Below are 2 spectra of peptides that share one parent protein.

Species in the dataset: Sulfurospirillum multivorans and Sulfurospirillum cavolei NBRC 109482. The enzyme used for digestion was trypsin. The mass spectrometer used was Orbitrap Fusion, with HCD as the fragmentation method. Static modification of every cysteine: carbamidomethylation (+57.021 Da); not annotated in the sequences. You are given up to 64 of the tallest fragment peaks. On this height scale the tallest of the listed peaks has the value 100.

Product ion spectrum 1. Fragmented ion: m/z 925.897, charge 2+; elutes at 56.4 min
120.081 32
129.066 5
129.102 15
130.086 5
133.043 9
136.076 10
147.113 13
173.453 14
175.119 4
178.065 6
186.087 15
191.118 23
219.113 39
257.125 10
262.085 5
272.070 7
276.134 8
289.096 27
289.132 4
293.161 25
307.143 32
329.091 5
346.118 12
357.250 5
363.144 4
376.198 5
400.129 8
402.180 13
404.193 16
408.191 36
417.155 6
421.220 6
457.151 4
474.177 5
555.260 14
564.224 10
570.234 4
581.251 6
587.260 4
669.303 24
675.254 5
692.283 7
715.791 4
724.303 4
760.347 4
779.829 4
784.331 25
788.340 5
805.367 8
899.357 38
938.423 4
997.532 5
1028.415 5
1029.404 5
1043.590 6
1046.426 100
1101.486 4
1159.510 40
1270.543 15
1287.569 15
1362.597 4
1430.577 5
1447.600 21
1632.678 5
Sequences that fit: {"FAGQCQIFDDNFTCK": 0.99}
Matched peaks:
120.081 32 imm(F)
129.066 5 internal AG
129.102 15 y1-H2O
130.086 5 y1-NH3
133.043 9 imm(C(cam))
136.076 10 ?
147.113 13 y1
173.453 14 ?
175.119 4 ?
178.065 6 ?
186.087 15 internal GQ
191.118 23 a2
219.113 39 b2
257.125 10 internal AGQ
262.085 5 internal TC
272.070 7 ?
276.134 8 b3
289.096 27 internal QC
289.132 4 y2-H2O
293.161 25 ?
307.143 32 y2
329.091 5 ?
346.118 12 internal GQC
357.250 5 ?
363.144 4 ?
376.198 5 a4
400.129 8 ?
402.180 13 internal CQI
404.193 16 b4
408.191 36 y3
417.155 6 internal QCQ
421.220 6 ?
457.151 4 ?
474.177 5 internal GQCQ
555.260 14 y4
564.224 10 b5
570.234 4 ?
581.251 6 ?
587.260 4 ?
669.303 24 y5
675.254 5 b6-NH3
692.283 7 b6
715.791 4 y11-NH3(2+)
724.303 4 y11(2+)
760.347 4 ?
779.829 4 ?
784.331 25 y6
788.340 5 y12(2+)
805.367 8 b7
899.357 38 y7
938.423 4 ?
997.532 5 ?
1028.415 5 y8-H2O
1029.404 5 y8-NH3
1043.590 6 ?
1046.426 100 y8
1101.486 4 ?
1159.510 40 y9
1270.543 15 y10-NH3
1287.569 15 y10
1362.597 4 ?
1430.577 5 y11-NH3
1447.600 21 y11
1632.678 5 y13

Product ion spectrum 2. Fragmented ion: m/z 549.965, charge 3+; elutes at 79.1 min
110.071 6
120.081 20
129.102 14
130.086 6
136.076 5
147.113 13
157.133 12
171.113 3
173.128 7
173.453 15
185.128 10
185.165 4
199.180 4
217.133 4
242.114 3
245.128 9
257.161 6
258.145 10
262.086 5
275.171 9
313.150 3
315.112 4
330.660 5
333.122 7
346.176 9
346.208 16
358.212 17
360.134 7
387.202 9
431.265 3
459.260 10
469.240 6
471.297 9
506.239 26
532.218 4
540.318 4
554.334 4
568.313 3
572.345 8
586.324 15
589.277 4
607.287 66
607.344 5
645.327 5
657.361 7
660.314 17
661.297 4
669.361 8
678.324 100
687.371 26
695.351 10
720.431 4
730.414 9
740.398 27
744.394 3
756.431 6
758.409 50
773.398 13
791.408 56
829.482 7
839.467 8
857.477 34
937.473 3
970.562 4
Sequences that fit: {"TPFLLDAVLATCAQK": 0.99}
Matched peaks:
110.071 6 ?
120.081 20 imm(F)
129.102 14 y1-H2O
130.086 6 y1-NH3
136.076 5 ?
147.113 13 y1
157.133 12 internal LA-CO
171.113 3 a2
173.128 7 ?
173.453 15 ?
185.128 10 internal LA
185.165 4 ?
199.180 4 ?
217.133 4 internal PF-CO
242.114 3 ?
245.128 9 internal PF
257.161 6 y2-H2O
258.145 10 y2-NH3
262.086 5 internal TC
275.171 9 y2
313.150 3 ?
315.112 4 internal ATC-H2O
330.660 5 y6-H2O(2+)
333.122 7 internal ATC
346.176 9 b3
346.208 16 y3
358.212 17 internal PFL
360.134 7 internal CAQ
387.202 9 y7-H2O(2+)
431.265 3 a4
459.260 10 b4
469.240 6 ?
471.297 9 internal PFLL
506.239 26 y4
532.218 4 ?
540.318 4 ?
554.334 4 b5-H2O
568.313 3 ?
572.345 8 b5
586.324 15 internal PFLLD
589.277 4 y5-H2O
607.287 66 y5
607.344 5 ?
645.327 5 ?
657.361 7 internal PFLLDA
660.314 17 y6-H2O
661.297 4 y6-NH3
669.361 8 b6-H2O
678.324 100 y6
687.371 26 b6
695.351 10 ?
720.431 4 ?
730.414 9 a7
740.398 27 b7-H2O
744.394 3 ?
756.431 6 ?
758.409 50 b7
773.398 13 y7-H2O
791.408 56 y7
829.482 7 a8
839.467 8 b8-H2O
857.477 34 b8
937.473 3 ?
970.562 4 b9

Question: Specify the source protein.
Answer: UDP-N-acetylmuramoylalanine--D-glutamate ligase (SMUL_2531, A0AA86AN25, Sulfurospirillum multivorans).

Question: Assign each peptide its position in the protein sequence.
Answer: FAGQCQIFDDNFTCK (18-32), TPFLLDAVLATCAQK (228-242).

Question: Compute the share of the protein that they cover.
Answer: Coverage by residue: 30 of 397 (8%).